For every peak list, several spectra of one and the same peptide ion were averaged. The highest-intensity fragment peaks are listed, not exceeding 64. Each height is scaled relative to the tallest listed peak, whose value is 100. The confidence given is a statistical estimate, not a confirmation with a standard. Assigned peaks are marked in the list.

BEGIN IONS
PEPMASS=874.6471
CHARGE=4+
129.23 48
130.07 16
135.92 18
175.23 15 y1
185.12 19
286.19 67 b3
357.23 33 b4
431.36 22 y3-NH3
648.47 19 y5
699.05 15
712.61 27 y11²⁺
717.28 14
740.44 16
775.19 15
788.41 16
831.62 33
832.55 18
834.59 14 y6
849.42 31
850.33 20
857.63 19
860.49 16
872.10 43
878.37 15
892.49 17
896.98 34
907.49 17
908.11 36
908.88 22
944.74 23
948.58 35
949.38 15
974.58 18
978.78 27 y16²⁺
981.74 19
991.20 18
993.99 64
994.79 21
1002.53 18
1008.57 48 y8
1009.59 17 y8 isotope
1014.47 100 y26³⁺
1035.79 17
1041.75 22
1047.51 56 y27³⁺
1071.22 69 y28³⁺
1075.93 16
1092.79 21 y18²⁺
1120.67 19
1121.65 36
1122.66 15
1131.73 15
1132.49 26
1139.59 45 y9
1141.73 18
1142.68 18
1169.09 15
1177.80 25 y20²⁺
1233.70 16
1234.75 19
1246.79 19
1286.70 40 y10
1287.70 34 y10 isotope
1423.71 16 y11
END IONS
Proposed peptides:
- DGLAVGC[+57.0215]AFNHAVLDGTSTWHFMSSWAELC[+57.0215]R (firm)
Modified residues: carbamidomethylation on C7 and carbamidomethylation on C30 | Elemental formula: C153H223N43O46S3 | Calculated mass: 3494.5595 Da | Share of listed intensity explained: 41% | Cleavages seen: 13 of 30 | Order not fixed by the main ion series: D1-L3, G6-H11, A12-V13, L14-D15, G16-W20, A27-C30

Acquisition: The sample was sourced from Zea mays. Acquired with HCD fragmentation. Fragment masses are of low resolution, good to about 0.5 m/z.